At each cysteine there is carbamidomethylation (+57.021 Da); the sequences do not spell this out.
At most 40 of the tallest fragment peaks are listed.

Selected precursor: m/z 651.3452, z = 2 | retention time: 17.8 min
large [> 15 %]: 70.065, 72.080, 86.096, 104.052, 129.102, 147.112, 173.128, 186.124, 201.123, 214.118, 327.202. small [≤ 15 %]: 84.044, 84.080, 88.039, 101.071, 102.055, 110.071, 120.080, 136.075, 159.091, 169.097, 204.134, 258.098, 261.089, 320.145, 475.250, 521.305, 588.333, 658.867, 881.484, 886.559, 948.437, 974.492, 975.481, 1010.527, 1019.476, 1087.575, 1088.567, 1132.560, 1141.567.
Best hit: none found

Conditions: Proteolytic enzyme: trypsin. Instrument used: 6550 iFunnel Q-TOF LC/MS.